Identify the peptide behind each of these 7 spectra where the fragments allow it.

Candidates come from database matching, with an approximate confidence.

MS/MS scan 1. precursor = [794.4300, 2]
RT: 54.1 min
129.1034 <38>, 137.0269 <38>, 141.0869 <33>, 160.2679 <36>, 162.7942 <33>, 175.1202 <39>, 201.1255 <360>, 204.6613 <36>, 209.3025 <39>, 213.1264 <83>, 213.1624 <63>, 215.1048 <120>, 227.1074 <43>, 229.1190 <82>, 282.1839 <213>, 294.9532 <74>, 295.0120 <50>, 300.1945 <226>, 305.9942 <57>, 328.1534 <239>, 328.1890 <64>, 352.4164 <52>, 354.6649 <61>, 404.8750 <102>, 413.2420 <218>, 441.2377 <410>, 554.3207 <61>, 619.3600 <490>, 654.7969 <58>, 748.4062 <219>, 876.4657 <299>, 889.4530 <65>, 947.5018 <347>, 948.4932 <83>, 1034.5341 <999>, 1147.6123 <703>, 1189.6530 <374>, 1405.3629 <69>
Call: [+42.0106]-AVDLLSAQEPVTFR
Match confidence: 99%
Theoretical neutral mass: 1586.8304 Da; Mass error: +9.5 ppm; Share of listed intensity explained: 72%; Bond coverage: 9 of 13; Protein match: Zinc finger protein 354C (ZNF354C, Q86Y25); Position in protein: 2-15; Organism: Homo sapiens
Interpreted peaks:
y1 175.12
int. LS 201.13
b2 213.13
int. VD 215.10
int. DL 229.12
b3 328.15
int. VDL 328.19
a4 413.24
b4 441.24
b5 554.32
y5 619.36
y6 748.41
y7 876.47
y8 947.50
y9 1034.53
y10 1147.61

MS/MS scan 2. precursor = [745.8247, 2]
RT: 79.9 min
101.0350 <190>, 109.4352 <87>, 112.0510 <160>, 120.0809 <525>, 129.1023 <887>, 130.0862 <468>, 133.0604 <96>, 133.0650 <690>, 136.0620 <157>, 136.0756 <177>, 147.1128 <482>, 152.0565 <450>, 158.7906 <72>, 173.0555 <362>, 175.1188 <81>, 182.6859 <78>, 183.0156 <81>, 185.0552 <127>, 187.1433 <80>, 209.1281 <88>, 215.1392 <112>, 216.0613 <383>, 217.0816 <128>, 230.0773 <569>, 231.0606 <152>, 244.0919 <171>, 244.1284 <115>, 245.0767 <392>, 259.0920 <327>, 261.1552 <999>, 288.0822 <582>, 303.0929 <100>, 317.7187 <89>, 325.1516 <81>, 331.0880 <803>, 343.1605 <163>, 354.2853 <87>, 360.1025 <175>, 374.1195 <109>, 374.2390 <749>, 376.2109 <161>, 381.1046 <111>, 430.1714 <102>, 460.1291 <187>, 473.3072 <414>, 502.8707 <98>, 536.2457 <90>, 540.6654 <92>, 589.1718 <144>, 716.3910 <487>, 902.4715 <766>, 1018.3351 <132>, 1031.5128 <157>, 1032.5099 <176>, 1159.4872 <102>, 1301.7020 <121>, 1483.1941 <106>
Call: [+43.0058]-GDDEEWNEVLNK
Match confidence: 99%
Theoretical neutral mass: 1489.6321 Da; Mass error: +1.8 ppm; Share of listed intensity explained: 63%; Bond coverage: 10 of 11; Protein match: RNA cytidine acetyltransferase (NAT10, Q9H0A0); Position in protein: 967-978; Organism: Homo sapiens
Interpreted peaks:
b1 101.04
y1-H2O 129.10
y1-NH3 130.09
y1 147.11
b2 216.06
int. DE-CO 217.08
int. DD 231.06
int. NE 244.09
y2-NH3 244.13
int. DE 245.08
int. EE 259.09
y2 261.16
a3 303.09
int. NEV-H2O 325.15
b3 331.09
int. NEV 343.16
int. DDE 360.10
int. DEE 374.12
y3 374.24
int. EWN 430.17
b4 460.13
y4 473.31
b5 589.17
y6 716.39
y7 902.47
b8 1018.34
y8 1031.51
y8 isotope 1032.51

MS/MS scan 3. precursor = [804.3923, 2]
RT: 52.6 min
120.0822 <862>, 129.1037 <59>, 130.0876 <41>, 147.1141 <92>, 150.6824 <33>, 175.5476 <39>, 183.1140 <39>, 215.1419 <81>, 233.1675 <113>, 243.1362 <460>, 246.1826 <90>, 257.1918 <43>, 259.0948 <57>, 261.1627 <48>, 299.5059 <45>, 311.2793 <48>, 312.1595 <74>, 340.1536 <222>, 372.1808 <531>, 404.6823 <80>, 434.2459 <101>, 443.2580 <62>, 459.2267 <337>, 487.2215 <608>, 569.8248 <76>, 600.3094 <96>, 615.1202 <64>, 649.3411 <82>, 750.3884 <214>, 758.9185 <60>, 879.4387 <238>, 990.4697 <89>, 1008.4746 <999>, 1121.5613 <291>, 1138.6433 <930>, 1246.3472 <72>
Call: [-17.0265]-QDIFIEETSQGMVK
Match confidence: 99%
Theoretical neutral mass: 1606.7549 Da; Mass error: +9.4 ppm; Share of listed intensity explained: 78%; Bond coverage: 9 of 13; Protein match: Zinc finger protein 354C (ZNF354C, Q86Y25); Position in protein: 98-111; Organism: Homo sapiens
Interpreted peaks:
immonium F 120.08
y1-H2O 129.10
y1-NH3 130.09
y1 147.11
int. IE-CO 215.14
int. IF-CO 233.17
int. IE 243.14
y2 246.18
int. EE 259.09
int. IF 261.16
a3 312.16
b3 340.15
int. IEE 372.18
y4 434.25
a4 459.23
b4 487.22
b5 600.31
y6 649.34
y7 750.39
y8 879.44
y9-H2O 990.47
y9 1008.47
y10 1121.56

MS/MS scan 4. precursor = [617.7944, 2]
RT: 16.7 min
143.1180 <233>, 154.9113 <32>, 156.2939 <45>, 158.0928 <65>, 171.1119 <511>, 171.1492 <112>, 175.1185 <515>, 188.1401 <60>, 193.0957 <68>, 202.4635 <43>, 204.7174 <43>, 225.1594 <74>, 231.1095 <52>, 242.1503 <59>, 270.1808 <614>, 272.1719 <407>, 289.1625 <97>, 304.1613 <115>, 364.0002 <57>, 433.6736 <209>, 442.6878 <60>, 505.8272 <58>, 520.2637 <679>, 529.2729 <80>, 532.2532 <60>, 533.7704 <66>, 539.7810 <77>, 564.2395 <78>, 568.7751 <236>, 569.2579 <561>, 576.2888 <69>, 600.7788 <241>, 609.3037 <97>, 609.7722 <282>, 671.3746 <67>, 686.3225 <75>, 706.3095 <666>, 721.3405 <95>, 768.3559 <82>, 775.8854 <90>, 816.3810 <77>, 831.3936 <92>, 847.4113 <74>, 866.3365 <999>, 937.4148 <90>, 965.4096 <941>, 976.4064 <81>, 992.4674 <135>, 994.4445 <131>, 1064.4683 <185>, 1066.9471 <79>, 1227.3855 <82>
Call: VAVVC[+57.0215]SSNQ[+0.9840]NR
Match confidence: 45%
Could also be: VAVVC[+57.0215]SSNQN[+0.9840]R 25%; VAVVC[+57.0215]SSN[+0.9840]QNR 25%
The fragments leave the site open.
Protein match: RNA polymerase II subunit A C-terminal domain phosphatase SSU72 (SSU72, Q9NP77); Position in protein: 8-18; Organism: Homo sapiens
Interpreted peaks for the first candidate:
a2 143.12
y1-NH3 158.09
b2 171.11
y1 175.12
b3 270.18
y2 289.16
y7++ 433.67
b5 529.27
y4 532.25
y6 706.31
y7 866.34
y8 965.41
y9 1064.47

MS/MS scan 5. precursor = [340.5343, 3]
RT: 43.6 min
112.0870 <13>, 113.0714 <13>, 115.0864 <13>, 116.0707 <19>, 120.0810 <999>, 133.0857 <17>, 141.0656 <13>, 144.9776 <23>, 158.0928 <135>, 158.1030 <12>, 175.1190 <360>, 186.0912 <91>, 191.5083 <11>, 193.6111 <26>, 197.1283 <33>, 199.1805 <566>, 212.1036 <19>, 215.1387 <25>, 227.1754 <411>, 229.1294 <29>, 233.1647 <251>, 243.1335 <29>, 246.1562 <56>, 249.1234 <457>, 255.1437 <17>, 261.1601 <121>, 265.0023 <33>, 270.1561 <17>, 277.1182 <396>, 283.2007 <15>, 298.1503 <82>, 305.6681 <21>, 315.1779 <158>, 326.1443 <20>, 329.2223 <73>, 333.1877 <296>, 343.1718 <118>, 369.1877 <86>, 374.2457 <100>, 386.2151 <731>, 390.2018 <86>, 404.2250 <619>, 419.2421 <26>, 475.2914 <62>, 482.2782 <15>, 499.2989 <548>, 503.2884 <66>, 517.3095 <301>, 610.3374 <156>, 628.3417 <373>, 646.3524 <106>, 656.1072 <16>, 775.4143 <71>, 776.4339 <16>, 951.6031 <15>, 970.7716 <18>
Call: LLFEIASAR
Match confidence: 99%
Theoretical neutral mass: 1018.5811 Da; Mass error: -0.1 ppm; Share of listed intensity explained: 88%; Bond coverage: 7 of 8; Protein match: Sorting nexin-20 (SNX20, Q7Z614); Position in protein: 76-84; Organism: Homo sapiens
Interpreted peaks:
immonium R-NH3 112.09
immonium F 120.08
y1-NH3 158.09
y1 175.12
y4-H2O++ 193.61
a2 199.18
int. EI-CO 215.14
b2 227.18
y2-NH3 229.13
int. LF-CO 233.16
int. EI 243.13
y2 246.16
int. FE-CO 249.12
int. LF 261.16
int. FE 277.12
y3-H2O 315.18
y3 333.19
b3 374.25
y4-H2O 386.22
int. LFE 390.20
y4 404.23
a4 475.29
y5-H2O 499.30
b4 503.29
y5 517.31
y6-H2O 628.34
y6 646.35
y7-H2O 775.41

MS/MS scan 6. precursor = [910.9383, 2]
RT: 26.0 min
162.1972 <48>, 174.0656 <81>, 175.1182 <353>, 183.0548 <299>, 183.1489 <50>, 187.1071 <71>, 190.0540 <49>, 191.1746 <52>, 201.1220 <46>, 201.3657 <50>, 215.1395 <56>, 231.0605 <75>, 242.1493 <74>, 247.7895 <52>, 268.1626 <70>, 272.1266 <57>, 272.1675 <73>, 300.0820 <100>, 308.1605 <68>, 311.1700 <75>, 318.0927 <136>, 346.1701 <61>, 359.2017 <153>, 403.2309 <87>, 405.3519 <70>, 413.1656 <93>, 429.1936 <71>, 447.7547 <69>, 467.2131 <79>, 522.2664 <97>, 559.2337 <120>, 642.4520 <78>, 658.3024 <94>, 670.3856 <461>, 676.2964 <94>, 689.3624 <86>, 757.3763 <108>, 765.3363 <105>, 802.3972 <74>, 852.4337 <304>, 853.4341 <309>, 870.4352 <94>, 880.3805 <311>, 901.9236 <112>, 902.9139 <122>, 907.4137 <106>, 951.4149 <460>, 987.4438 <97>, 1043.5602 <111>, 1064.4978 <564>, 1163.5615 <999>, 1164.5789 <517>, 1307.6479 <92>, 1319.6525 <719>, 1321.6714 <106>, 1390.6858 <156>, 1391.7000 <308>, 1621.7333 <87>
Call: N[+0.9840]DSLAGVVIADNEYPSR
Match confidence: 99%
Theoretical neutral mass: 1819.8588 Da; Mass error: +1.8 ppm; Share of listed intensity explained: 50%; Bond coverage: 12 of 16; Protein match: Synaptobrevin homolog YKT6 (YKT6, O15498); Position in protein: 72-88; Organism: Homo sapiens
Interpreted peaks:
y1 175.12
int. SL 201.12
b2 231.06
int. LAG 242.15
b3-H2O 300.08
b3 318.09
y3 359.20
b4-H2O 413.17
y4 522.27
b6 559.23
b7 658.30
b8 757.38
y7 880.38
precursor-H2O++ 901.92
y8 951.41
y9 1064.50
y10 1163.56
y12 1319.65
y13 1390.69

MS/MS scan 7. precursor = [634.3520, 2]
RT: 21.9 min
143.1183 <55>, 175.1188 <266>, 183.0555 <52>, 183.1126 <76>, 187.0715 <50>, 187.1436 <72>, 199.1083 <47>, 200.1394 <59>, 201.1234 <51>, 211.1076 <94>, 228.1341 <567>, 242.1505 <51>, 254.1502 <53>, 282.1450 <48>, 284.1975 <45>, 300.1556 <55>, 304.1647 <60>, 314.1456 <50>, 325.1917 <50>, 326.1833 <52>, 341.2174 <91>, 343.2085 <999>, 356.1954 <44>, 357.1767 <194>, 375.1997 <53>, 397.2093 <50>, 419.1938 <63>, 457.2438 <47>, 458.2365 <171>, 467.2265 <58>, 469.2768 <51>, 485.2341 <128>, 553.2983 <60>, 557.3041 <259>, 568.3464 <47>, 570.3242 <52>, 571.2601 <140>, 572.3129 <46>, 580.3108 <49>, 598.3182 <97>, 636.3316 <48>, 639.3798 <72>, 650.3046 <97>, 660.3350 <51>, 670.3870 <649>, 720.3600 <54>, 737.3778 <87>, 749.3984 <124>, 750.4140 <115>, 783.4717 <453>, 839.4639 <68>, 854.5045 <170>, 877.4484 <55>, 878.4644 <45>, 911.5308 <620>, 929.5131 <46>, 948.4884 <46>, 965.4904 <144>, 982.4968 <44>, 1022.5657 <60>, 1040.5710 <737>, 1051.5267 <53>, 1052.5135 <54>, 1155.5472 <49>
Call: [+42.0106]-GKEGAIIVDPAR
Match confidence: 98%
Theoretical neutral mass: 1266.6932 Da; Mass error: -3.0 ppm; Share of listed intensity explained: 69%; Bond coverage: 9 of 11; Protein match: Protein unc-45 homolog A (UNC45A, Q9H3U1); Position in protein: 278-289; Organism: Homo sapiens
Interpreted peaks:
y1 175.12
int. EG 187.07
a2 200.14
b2-NH3 211.11
b2 228.13
int. GAI 242.15
y3-NH3 326.18
y3 343.21
b3 357.18
a5 457.24
y4 458.24
b5-H2O 467.23
b5 485.23
y5 557.30
a6 570.32
b6-H2O 580.31
b6 598.32
y6 670.39
y7 783.47
y8 854.50
y9 911.53
y10 1040.57

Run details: Species: Homo sapiens. Protein digestion was performed with trypsin. Peptides were fragmented with HCD.